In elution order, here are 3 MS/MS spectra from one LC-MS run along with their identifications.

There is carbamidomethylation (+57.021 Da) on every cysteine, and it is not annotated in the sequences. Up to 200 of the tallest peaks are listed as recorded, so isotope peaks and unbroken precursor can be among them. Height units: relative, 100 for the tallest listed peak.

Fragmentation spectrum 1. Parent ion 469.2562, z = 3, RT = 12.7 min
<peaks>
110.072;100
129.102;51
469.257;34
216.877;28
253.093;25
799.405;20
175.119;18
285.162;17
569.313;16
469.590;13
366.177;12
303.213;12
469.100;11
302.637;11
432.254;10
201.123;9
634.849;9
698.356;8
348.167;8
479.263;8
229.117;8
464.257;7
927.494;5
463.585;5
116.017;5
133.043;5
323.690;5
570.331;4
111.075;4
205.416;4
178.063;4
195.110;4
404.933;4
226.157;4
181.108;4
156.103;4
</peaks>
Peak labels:
mz,ion
175.119,y1
303.213,y2
432.254,y3
569.313,y4
285.162,y4 2+
698.356,y5
799.405,y6
927.494,y7
464.257,y7 2+
634.849,y10 2+
253.093,b2
366.177,b3
479.263,b4
348.167,b3-H2O
463.585,prec-NH3 3+
469.257,prec 3+
201.123,int(DL-CO)
229.117,int(DL)
110.072,Imm-H
111.075,Imm-H iso1
469.590,prec 3+ iso1
Rank 1: HDLLKTEHEKR, probability 99%
Matched intensity: 70%; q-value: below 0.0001; Taxon: Echinococcus multilocularis

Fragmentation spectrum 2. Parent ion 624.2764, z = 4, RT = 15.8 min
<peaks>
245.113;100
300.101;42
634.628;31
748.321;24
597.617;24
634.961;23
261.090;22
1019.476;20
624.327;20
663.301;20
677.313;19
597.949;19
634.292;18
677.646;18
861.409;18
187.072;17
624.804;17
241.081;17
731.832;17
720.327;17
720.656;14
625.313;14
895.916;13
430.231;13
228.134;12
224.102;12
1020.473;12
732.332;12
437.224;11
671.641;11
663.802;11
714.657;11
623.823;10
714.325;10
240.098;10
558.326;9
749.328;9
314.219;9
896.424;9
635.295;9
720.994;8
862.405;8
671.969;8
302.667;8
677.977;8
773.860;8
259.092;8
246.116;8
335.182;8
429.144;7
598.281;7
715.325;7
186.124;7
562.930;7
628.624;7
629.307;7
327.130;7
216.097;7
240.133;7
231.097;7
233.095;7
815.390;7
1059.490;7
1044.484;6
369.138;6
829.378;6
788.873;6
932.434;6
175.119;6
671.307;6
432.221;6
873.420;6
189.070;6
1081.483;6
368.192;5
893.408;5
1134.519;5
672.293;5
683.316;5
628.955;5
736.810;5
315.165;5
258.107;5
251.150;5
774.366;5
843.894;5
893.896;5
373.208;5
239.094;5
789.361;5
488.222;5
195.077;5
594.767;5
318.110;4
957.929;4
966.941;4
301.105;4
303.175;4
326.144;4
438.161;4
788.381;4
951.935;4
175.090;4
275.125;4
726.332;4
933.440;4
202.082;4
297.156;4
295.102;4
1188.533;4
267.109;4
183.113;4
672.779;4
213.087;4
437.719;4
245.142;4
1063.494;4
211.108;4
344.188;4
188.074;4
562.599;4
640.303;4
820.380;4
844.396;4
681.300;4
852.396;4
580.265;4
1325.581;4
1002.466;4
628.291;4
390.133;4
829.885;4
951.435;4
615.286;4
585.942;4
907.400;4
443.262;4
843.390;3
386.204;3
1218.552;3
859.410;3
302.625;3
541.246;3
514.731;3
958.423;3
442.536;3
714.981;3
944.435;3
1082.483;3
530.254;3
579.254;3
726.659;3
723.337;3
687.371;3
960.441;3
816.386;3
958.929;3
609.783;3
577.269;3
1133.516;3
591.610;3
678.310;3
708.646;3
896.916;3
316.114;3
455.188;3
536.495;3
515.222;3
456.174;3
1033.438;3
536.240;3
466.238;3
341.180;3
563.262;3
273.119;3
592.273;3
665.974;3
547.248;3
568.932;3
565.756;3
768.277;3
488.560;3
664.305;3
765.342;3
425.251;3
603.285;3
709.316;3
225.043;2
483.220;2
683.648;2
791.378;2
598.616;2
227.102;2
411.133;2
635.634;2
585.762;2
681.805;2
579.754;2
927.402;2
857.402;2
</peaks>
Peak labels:
mz,ion
245.113,y2
373.208,y3
430.231,y4
558.326,y5
687.371,y6
344.188,y6 2+
873.420,y8
437.224,y8 2+
1002.466,y9
1059.490,y10
530.254,y10 2+
1188.533,y11
594.767,y11 2+
1325.581,y12
663.301,y12 2+
442.536,y12 3+
731.832,y13 2+
488.222,y13 3+
788.381,y14 2+
852.396,y15 2+
895.916,y16 2+
597.617,y16 3+
640.303,y17 3+
683.316,y18 3+
726.332,y19 3+
187.072,b2
318.110,b3
227.102,y2-H2O
335.182,y6-H2O 2+
585.762,y11-H2O 2+
843.390,y15-H2O 2+
843.894,y15-NH3 2+
951.435,y17-NH3 2+
300.101,b3-H2O
429.144,b4-H2O
297.156,int(EKG-H2O)
314.219,int(KGK)
315.165,int(EKG)
316.114,int(EGE)
390.133,int(MEE)
443.262,int(EKGK)
466.238,int(SQLH)
188.074,b2 iso1
246.116,y2 iso1
301.105,b3-H2O iso1
488.560,y13 3+ iso1
597.949,y16 3+ iso1
598.281,y16 3+ iso2
598.616,y16 3+ iso3
663.802,y12 2+ iso1
664.305,y12 2+ iso2
683.648,y18 3+ iso1
732.332,y13 2+ iso1
844.396,y15-NH3 2+ iso1
896.424,y16 2+ iso1
951.935,y17-NH3 2+ iso1
Rank 1: EGMEEQSQLHHEGEGEEKGKPE, probability 99%
Matched intensity: 35%; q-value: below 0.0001; Taxon: Echinococcus multilocularis

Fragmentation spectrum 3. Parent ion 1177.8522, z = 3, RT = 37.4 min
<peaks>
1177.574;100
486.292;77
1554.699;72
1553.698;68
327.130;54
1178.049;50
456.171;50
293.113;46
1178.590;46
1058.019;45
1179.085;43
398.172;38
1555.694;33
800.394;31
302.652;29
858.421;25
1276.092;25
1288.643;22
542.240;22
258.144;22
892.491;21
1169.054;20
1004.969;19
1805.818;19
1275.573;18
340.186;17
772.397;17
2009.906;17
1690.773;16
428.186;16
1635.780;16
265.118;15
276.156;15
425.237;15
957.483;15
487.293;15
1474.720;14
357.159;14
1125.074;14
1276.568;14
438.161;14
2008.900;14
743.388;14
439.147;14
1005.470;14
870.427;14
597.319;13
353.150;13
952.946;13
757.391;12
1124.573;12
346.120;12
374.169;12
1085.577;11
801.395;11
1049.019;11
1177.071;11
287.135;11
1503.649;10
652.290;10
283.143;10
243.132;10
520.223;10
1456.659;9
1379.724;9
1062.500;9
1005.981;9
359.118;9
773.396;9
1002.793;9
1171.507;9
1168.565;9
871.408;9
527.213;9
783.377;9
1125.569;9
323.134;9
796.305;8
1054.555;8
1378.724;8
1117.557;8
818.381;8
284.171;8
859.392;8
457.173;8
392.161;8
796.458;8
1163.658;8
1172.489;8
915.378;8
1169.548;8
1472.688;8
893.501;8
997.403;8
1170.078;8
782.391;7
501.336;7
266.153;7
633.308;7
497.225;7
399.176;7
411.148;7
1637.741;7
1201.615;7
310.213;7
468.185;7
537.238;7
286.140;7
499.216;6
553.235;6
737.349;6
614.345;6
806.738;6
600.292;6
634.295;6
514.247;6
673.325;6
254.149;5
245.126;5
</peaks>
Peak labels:
mz,ion
276.156,y2
486.292,y4
614.345,y5
743.388,y6
858.421,y7
957.483,y8
1085.577,y9
1472.688,y12
1635.780,y13
818.381,y13 2+
2008.900,y16
1004.969,y16 2+
1275.573,y21 2+
398.172,b3
527.213,b4
258.144,y2-H2O
597.319,y5-NH3
499.216,a4
327.130,int(PND)
340.186,int(PIE)
357.159,int(PVC)
359.118,int(NDE)
374.169,int(PFE)
456.171,int(EPND)
542.240,int(PVCAN)
652.290,int(PNDEPV)
399.176,b3 iso1
457.173,int(EPND) iso1
487.293,y4 iso1
1005.470,y16 2+ iso1
2009.906,y16 iso1
Rank 1: SFYEPNDEPVCANPFEYEEEKVDEQPIEK, probability 90%
Matched intensity: 30%; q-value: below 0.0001; Taxon: Echinococcus multilocularis

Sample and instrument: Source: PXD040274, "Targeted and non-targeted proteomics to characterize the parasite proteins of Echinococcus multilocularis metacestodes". In terms of species, the sample is from Echinococcus multilocularis. The study characterises the proteome of in vitro grown Echinococcus multilocularis metacestodes, comparing vesicle tissue, vesicle fluid and conditioned culture medium, plus vesicle fluid from infected mice, and uses targeted proteomics to follow uptake of HA-tagged antigen B subunits. Experimental condition: material: metacestode vesicle tissue; method: nanoLC C18, Q Exactive, data-dependent label-free. The peptides result from digestion with trypsin. The spectra were recorded with HCD fragmentation.